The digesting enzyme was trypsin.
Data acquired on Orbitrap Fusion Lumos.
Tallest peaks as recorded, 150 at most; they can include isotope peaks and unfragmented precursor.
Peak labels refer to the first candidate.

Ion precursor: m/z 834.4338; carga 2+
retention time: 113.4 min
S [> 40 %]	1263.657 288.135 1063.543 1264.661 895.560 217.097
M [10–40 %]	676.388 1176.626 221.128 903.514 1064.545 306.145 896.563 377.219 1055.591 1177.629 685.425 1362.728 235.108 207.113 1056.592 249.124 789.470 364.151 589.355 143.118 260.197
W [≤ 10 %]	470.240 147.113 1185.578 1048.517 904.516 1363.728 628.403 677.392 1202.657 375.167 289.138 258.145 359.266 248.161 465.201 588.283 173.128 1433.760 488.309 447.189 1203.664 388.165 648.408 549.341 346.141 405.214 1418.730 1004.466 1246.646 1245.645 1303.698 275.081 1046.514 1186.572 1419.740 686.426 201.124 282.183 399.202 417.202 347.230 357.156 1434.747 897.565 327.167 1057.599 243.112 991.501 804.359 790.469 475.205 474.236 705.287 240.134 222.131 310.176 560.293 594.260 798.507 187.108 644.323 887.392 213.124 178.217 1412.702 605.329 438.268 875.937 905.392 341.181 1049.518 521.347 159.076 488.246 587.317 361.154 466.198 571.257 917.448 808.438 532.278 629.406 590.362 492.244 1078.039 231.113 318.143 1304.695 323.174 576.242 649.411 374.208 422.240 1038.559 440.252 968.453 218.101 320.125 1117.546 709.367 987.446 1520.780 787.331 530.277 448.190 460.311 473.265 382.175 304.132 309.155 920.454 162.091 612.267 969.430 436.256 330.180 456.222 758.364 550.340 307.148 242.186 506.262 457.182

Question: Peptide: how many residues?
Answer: The peptide has 15 residues.

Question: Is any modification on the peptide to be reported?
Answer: Yes, it carries carbamidomethylation on C7.

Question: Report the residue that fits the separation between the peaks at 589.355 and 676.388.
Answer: Gap of 87.033 observed, consistent with residue mass 87.032 for serine (S).

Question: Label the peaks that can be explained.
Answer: 147.113: y1+, 260.197: y2+, 359.266: y3+, 488.309: y4+, 589.355: y5+, 676.388: y6+, 789.470: y7+, 903.514: y8+, 1063.543: y9+, 532.278: y9++, 1176.626: y10+, 1263.657: y11+, 1362.728: y12+, 1433.760: y13+, 235.108: b2+, 306.145: b3+, 405.214: b4+, 492.244: b5+, 605.329: b6+, 242.186: y2-H2O+, 1046.514: y9-NH3+, 1245.645: y11-H2O+, 1246.646: y11-NH3+, 217.097: b2-H2O+, 288.135: b3-H2O+, 474.236: b5-H2O+, 587.317: b6-H2O+, 207.113: a2+, 377.219: a4+, 159.076: SA internal, 187.108: VS internal, 240.134: SAV-H2O internal, 258.145: SAV internal, 275.081: C[+57.0215]N internal, 361.154: SLC[+57.0215] internal, 388.165: LC[+57.0215]N internal, 218.101: b2-H2O+ isotope, 289.138: b3-H2O+ isotope, 307.148: b3+ isotope, 590.362: y5+ isotope, 677.392: y6+ isotope, 790.469: y7+ isotope, 904.516: y8+ isotope, 1064.545: y9+ isotope, 1177.629: y10+ isotope, 1264.661: y11+ isotope, 1363.728: y12+ isotope

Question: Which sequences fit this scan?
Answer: FSAVSLC[+57.0215]NISTEVLK (99%)
Likely co-fragmented peptide: LSFGDTLQVQNIHGAFNALGGADR, 3+, precursor 834.42. Ions: 201.124: b2+, 920.454: y9+, 991.501: y10+, 1048.517: y11+, 1185.578: y12+, 1412.702: y14+